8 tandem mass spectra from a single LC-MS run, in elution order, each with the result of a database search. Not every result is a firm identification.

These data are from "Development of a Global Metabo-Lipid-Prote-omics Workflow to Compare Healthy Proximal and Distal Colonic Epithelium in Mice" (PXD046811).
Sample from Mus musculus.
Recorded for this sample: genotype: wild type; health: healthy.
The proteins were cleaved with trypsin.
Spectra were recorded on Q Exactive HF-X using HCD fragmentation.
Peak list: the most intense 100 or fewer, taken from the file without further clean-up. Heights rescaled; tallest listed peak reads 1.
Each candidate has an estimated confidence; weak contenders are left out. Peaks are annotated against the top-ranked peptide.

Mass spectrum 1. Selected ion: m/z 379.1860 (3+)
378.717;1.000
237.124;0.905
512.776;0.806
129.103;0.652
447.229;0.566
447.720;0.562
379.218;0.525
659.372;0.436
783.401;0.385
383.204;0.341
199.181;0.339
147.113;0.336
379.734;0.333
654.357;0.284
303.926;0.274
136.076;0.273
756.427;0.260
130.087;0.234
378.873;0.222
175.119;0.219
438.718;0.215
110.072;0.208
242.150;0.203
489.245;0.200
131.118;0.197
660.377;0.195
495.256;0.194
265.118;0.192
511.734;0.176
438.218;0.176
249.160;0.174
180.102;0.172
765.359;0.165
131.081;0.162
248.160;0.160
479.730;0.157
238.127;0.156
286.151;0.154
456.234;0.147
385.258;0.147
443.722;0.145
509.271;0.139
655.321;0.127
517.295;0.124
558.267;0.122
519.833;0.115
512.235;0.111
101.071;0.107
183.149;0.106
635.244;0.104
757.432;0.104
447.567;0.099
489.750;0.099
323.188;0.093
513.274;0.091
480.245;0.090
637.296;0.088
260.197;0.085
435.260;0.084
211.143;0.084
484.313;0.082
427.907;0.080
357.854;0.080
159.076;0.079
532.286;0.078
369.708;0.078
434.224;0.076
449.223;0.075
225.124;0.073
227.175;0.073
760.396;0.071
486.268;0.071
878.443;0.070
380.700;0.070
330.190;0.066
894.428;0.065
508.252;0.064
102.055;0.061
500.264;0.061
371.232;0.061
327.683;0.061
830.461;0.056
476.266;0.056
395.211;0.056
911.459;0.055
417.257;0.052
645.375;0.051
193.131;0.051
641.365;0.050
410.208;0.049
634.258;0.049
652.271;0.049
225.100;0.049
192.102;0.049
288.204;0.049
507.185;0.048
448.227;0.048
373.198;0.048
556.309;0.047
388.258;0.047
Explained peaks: y1 = 147.113, y2²⁺ = 131.081, y3 = 417.257, y4 = 532.286, y5 = 645.375, y5²⁺ = 323.188, y6 = 760.396, y7²⁺ = 438.218, y8²⁺ = 511.734, y1-H2O = 129.103, y1-NH3 = 130.087, parent-CH4SO³⁺ = 357.854, y8²⁺ 13C = 512.235
Possible identities:
1. LM[Oxidation]DDLDRNK - 90%
Calculated mass: 1134.5339 Da
From protein: Protein S100-A6 (S100a6, P14069)
Probably co-isolated: ILQEHEQIK (3+), giving b2 = 227.175, y2 = 260.197, y3 = 388.258, y4 = 517.295, y5 = 654.357, y6 = 783.401, b7 = 878.443, y7 = 911.459

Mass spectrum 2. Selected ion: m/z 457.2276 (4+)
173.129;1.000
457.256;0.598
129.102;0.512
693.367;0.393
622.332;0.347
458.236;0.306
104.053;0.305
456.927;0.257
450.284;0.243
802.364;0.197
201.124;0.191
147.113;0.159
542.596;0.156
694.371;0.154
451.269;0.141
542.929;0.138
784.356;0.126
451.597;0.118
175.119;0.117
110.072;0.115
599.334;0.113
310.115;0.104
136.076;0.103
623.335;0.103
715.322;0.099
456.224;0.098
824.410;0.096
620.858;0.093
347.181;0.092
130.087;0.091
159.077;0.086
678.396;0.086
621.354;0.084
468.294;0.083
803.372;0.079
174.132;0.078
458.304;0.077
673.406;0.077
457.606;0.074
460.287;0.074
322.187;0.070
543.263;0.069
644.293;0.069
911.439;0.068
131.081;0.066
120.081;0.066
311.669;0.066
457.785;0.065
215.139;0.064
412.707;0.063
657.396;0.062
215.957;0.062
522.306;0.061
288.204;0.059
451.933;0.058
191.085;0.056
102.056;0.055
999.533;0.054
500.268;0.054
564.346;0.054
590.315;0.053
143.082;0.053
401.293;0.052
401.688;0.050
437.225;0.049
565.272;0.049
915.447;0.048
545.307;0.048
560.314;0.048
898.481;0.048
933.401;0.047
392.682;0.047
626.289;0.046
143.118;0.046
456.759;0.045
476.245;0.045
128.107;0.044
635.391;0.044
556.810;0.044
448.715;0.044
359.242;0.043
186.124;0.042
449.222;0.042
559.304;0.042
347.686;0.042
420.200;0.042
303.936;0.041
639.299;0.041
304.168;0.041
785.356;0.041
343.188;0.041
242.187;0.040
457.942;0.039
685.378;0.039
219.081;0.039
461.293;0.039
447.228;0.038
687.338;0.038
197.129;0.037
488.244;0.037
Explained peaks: y1 = 147.113, y3 = 450.284, y5 = 622.332, y5²⁺ = 311.669, y6 = 693.367, y7 = 824.410, y7²⁺ = 412.707, y8 = 911.439, y15³⁺ = 542.596, b2 = 201.124, b9 = 915.447, y1-H2O = 129.102, y1-NH3 = 130.087, a2 = 173.129, int SA-CO = 131.081, int SA = 159.077, int SM-CO = 191.085, int SM = 219.081, Imm-E = 102.056, Imm-M = 104.053, Imm-F = 120.081, a2 13C = 174.132, y15³⁺ 13C = 542.929, y15³⁺ 13C2 = 543.263, y5 13C = 623.335, y6 13C = 694.371
Possible identities:
1. SLERPSSSASMAGDFRK - 90%
Calculated mass: 1824.8788 Da
From protein: Sorbin and SH3 domain-containing protein 2 (Sorbs2, Q3UTJ2)
Probably co-isolated: KKITGEIMHALK (3+), giving y4 = 468.294, y5 = 599.334, b6 = 657.396, y8 = 898.481, y9 = 999.533

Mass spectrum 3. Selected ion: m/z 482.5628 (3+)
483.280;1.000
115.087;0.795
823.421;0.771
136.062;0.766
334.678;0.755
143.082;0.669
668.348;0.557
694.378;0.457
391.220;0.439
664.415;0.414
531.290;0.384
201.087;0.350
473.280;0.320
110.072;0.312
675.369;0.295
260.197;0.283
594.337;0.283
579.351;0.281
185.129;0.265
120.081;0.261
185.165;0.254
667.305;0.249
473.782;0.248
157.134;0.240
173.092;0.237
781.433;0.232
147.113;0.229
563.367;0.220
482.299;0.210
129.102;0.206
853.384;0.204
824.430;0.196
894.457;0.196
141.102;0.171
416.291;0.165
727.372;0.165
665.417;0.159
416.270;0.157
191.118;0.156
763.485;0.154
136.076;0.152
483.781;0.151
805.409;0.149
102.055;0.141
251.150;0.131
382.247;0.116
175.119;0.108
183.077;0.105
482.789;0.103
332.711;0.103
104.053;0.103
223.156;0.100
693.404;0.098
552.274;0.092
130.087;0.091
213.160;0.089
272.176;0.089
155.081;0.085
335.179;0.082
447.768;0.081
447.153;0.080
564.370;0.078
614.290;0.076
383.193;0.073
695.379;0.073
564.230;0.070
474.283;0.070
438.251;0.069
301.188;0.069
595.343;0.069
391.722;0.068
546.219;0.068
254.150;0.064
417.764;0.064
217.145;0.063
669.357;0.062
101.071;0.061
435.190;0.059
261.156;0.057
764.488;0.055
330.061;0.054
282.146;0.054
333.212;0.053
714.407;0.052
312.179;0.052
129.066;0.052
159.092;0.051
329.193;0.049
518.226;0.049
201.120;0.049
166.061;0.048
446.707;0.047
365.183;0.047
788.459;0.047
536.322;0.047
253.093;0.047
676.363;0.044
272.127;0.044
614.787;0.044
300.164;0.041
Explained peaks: y1 = 147.113, y3 = 301.188, y4 = 438.251, y6 = 594.337, y7 = 693.404, b2 = 129.066, y1-H2O = 129.102, y1-NH3 = 130.087, y8-NH3 = 823.421, a2 = 101.071, Imm-M = 104.053, Imm-H = 110.072, y6 13C = 595.343, y8-NH3 13C = 824.430
Possible identities:
1. AGTNMMM[Oxidation]VGVHGPK - 50%
2. AGTNMM[Oxidation]MVGVHGPK - 35%
3. AGTNM[Oxidation]MMVGVHGPK - 5%
The peaks do not settle the modification site.
From protein: Filamin-C (Flnc, Q8VHX6)

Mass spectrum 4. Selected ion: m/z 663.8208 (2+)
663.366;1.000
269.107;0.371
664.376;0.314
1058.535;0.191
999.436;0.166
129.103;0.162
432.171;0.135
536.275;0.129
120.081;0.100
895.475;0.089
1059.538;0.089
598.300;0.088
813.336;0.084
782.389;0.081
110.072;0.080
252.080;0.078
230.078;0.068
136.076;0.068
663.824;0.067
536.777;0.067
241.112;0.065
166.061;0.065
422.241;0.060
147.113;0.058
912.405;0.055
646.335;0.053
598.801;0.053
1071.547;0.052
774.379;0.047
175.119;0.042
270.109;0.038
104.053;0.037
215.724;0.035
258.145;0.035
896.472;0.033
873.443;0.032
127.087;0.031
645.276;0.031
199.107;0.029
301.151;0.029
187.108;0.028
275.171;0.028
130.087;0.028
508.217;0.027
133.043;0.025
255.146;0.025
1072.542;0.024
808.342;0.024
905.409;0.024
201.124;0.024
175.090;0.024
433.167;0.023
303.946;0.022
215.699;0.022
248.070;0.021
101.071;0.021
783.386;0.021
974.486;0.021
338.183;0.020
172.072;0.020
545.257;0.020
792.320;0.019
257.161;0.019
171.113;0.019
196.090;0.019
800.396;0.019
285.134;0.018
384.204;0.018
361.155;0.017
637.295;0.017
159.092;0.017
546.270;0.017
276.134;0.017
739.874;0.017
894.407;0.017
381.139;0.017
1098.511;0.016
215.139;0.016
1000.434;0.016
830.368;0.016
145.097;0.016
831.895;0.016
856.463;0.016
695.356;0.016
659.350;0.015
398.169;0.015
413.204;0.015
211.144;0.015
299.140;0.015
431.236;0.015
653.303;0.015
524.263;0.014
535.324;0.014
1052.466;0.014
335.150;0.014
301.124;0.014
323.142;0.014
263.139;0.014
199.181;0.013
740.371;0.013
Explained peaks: y1 = 147.113, y2 = 275.171, y3 = 422.241, y4 = 535.324, y5 = 695.356, y6 = 782.389, y7 = 895.475, y8 = 1058.535, y9²⁺ = 598.300, b2 = 269.107, b3 = 432.171, b4 = 545.257, b6 = 792.320, b7 = 905.409, b8 = 1052.466, y1-H2O = 129.103, y1-NH3 = 130.087, y2-H2O = 257.161, y2-NH3 = 258.145, a2 = 241.112, parent²⁺ = 663.824, int IS = 201.124, int SC[Carbamidomethyl] = 248.070, int FQ = 276.134, int ISC[Carbamidomethyl] = 361.155, Imm-Q = 101.071, Imm-M = 104.053, Imm-H = 110.072, Imm-F = 120.081, Imm-C(cam) = 133.043, Imm-Y = 136.076, b2 13C = 270.109, y9²⁺ 13C = 598.801, y6 13C = 783.386, y7 13C = 896.472, y8 13C = 1059.538
Possible identities:
1. MHYISC[Carbamidomethyl]IFQK - 99%
Calculated mass: 1325.6260 Da
From protein: Ankyrin repeat and MYND domain-containing protein 2 (Ankmy2, Q3TPE9)
Probably co-isolated: GGDVSVC[Carbamidomethyl]EWYR (2+), giving y1 = 175.119, b3 = 230.078, y2 = 338.183, y3 = 524.263, y4 = 653.303, y5 = 813.336, y6 = 912.405, y7 = 999.436, y8 = 1098.511

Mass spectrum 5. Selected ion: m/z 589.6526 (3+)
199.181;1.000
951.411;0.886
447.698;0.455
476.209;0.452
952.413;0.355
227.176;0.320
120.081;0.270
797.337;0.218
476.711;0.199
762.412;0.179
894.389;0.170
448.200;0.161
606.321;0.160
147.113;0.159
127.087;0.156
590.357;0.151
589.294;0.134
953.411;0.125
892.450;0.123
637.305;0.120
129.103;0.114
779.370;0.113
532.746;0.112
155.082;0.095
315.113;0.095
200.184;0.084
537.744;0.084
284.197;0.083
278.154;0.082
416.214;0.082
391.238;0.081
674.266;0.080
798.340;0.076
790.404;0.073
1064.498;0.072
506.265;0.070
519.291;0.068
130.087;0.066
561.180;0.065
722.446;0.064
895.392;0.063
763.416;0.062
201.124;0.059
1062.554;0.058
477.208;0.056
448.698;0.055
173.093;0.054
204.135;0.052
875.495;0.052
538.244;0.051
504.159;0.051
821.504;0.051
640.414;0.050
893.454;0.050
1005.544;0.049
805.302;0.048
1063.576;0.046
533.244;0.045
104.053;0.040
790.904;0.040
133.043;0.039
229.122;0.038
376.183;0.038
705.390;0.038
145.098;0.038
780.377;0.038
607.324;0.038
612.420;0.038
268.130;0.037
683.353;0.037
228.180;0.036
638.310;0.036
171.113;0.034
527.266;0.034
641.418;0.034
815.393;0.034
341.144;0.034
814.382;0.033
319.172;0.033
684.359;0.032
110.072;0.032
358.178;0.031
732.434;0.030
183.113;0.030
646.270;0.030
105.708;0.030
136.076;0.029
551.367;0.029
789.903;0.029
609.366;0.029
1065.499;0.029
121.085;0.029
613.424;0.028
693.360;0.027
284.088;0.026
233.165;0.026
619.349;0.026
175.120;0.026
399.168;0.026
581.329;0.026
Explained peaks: y1 = 175.120, y3 = 319.172, y5 = 519.291, y6 = 606.321, y7 = 705.390, y8 = 762.412, y9 = 875.495, b7 = 779.370, b8 = 892.450, b9 = 1005.544, b10 = 1062.554, Imm-Y = 136.076, y6 13C = 607.324, y8 13C = 763.416, b7 13C = 780.377, b8 13C = 893.454
Possible identities:
1. YRSDGSLLLGVSSLSGR - 90%
Calculated mass: 1765.9323 Da
From protein: Methylosome protein WDR77 (Wdr77, Q99J09)
Probably co-isolated: LLGPC[Carbamidomethyl]MDIMK (2+), giving y1 = 147.113, b2 = 227.176, y2 = 278.154, b3 = 284.197, y3 = 391.238, y4 = 506.265, y5 = 637.305, y6 = 797.337, y7 = 894.389, y8 = 951.411, y9 = 1064.498

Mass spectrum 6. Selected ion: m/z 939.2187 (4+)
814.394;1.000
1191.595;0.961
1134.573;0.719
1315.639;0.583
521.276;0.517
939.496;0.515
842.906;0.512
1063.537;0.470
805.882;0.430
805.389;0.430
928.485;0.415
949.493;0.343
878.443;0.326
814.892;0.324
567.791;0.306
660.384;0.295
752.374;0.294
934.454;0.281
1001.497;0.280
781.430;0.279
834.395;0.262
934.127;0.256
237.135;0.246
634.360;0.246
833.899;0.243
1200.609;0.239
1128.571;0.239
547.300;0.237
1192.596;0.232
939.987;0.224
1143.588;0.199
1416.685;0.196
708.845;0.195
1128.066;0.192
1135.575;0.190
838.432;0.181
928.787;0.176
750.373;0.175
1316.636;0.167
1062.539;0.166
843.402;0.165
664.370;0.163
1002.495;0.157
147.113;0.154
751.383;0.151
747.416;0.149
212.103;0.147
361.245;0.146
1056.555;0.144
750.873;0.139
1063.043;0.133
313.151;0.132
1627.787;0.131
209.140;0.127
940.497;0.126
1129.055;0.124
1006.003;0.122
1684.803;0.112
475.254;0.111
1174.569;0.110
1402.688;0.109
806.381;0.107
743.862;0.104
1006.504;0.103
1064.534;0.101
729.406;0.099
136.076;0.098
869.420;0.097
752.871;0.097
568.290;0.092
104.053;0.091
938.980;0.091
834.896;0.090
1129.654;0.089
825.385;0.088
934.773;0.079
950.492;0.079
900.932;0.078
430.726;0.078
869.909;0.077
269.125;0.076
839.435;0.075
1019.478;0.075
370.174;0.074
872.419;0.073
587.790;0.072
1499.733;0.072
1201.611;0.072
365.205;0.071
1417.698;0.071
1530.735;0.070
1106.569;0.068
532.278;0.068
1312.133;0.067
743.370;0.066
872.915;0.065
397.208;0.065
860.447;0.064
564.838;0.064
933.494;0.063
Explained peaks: y1 = 147.113, y3 = 397.208, y6 = 664.370, y8 = 838.432, y9 = 1001.497, y14 = 1402.688, y15 = 1499.733, y15²⁺ = 750.373, y23²⁺ = 1191.595, b15²⁺ = 872.419, b16²⁺ = 900.932, b18²⁺ = 1006.003, b19²⁺ = 1062.539, b20²⁺ = 1128.066, b20³⁺ = 752.374, b25-NH3²⁺ = 1312.133, Imm-M = 104.053, Imm-Y = 136.076, y15²⁺ 13C = 750.873, y8 13C = 839.435, b15²⁺ 13C = 872.915, y9 13C = 1002.495, b18²⁺ 13C = 1006.504, b19²⁺ 13C = 1063.043, b20²⁺ 13C = 1128.571
Possible identities:
1. KKLDDQSEDEALELEGPLIMPGSGSIYSSPGLYSK - 90%
Calculated mass: 3752.8343 Da
From protein: Fermitin family homolog 2 (Fermt2, Q8CIB5)

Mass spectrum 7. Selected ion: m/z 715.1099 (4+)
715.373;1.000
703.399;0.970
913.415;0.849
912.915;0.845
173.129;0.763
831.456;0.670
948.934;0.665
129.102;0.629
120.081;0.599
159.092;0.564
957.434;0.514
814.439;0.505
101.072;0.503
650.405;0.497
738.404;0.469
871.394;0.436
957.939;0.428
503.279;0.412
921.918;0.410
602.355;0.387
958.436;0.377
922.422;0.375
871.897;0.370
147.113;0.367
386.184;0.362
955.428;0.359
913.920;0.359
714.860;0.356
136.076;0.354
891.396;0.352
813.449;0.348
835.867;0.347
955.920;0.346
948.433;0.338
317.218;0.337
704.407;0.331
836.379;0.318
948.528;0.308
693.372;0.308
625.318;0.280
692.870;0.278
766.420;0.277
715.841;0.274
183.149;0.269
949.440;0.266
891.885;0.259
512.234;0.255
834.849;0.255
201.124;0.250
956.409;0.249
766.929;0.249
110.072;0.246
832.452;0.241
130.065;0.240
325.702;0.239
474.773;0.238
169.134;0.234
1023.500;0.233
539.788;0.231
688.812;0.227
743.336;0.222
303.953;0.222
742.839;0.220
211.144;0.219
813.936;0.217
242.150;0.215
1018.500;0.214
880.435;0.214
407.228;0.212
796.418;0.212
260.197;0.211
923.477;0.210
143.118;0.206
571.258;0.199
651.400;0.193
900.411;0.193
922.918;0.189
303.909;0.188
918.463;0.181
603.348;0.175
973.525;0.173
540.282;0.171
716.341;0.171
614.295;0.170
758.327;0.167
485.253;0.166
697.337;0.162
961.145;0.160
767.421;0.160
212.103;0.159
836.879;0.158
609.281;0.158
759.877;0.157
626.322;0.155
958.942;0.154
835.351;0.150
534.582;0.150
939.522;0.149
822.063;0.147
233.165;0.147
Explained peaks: y1 = 147.113, y2 = 260.197, y3 = 317.218, y5 = 503.279, y6 = 602.355, y7 = 703.399, y8 = 831.456, y18²⁺ = 1023.500, b3 = 386.184, b4 = 485.253, b5 = 614.295, b12²⁺ = 742.839, b13²⁺ = 835.867, b14²⁺ = 871.394, b15²⁺ = 921.918, b16²⁺ = 957.434, y1-H2O = 129.102, y8-H2O = 813.449, y8-NH3 = 814.439, y8-H2O²⁺ = 407.228, b6-H2O = 697.337, b15-H2O²⁺ = 912.915, b16-H2O²⁺ = 948.433, b16-NH3²⁺ = 948.934, int TV-CO = 173.129, int TV = 201.124, int IQ = 242.150, Imm-Q = 101.072, Imm-H = 110.072, Imm-F = 120.081, Imm-W = 159.092, y7 13C = 704.407, b12²⁺ 13C = 743.336, y8 13C = 832.452, b14²⁺ 13C = 871.897, b15-H2O²⁺ 13C = 913.415, b15-H2O²⁺ 13C2 = 913.920, b15²⁺ 13C = 922.422, b15²⁺ 13C2 = 922.918, b16-NH3²⁺ 13C = 949.440, b16²⁺ 13C = 957.939, b16²⁺ 13C2 = 958.436, b16²⁺ 13C3 = 958.942
Possible identities:
1. TFHVETPEEREEWATAIQTVADGLK - 99%
Calculated mass: 2856.3930 Da
From protein: RAC-alpha serine/threonine-protein kinase (Akt1, P31750)

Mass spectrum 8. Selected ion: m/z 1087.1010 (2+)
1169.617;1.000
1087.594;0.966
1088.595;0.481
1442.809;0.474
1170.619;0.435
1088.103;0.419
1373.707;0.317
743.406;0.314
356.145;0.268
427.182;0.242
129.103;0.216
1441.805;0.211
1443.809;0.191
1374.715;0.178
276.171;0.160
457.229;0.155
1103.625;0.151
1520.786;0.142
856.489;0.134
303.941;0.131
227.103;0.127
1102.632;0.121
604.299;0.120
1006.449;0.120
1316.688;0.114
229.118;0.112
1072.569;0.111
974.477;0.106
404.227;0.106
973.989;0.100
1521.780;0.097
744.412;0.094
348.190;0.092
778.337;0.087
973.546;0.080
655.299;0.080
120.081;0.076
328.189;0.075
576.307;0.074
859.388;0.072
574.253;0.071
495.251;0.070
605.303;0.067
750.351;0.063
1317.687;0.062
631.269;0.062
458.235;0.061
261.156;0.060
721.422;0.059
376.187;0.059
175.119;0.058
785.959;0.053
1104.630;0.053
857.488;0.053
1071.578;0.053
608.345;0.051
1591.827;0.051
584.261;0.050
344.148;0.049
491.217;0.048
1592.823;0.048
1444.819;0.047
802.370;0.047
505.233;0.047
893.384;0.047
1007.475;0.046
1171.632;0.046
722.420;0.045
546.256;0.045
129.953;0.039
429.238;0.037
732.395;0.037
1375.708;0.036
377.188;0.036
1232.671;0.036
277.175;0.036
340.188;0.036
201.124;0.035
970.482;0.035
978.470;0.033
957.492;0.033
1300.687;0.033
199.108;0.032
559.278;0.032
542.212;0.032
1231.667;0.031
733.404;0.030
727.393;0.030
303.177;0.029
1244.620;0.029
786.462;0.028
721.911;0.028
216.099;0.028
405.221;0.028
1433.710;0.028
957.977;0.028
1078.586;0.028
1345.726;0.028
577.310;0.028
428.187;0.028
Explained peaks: y3 = 261.156, y4 = 348.190, y5 = 495.251, y6 = 608.345, y7 = 721.422, y11 = 1102.632, y12 = 1231.667, y14 = 1441.805, b2 = 229.118, b3 = 328.189, b4 = 457.229, b5 = 604.299, b6 = 732.395, b9 = 1071.578, y1-H2O = 129.103, b10-NH3²⁺ = 576.307, a2 = 201.124, a4 = 429.238, parent-NH3²⁺ = 1078.586, Imm-F = 120.081, b4 13C = 458.235, b5 13C = 605.303, y7 13C = 722.420, b6 13C = 733.404, y11 13C = 1103.625, y11 13C2 = 1104.630, y12 13C = 1232.671
Possible identities:
1. LDVEFKPLEPNGILLFSGGK - 99%
Calculated mass: 2172.1831 Da
From protein: Basement membrane-specific heparan sulfate proteoglycan core protein (Hspg2, Q05793)
Probably co-isolated: DLPEEAFGFPSELPLETQR (2+), giving y1 = 175.119, y2 = 303.177, y3 = 404.227, b5 = 584.261, b6 = 655.299, y6 = 743.406, y7 = 856.489, b8 = 859.388, b9 = 1006.449, y9 = 1072.569, y10 = 1169.617, y11 = 1316.688, y12 = 1373.707, y13 = 1520.786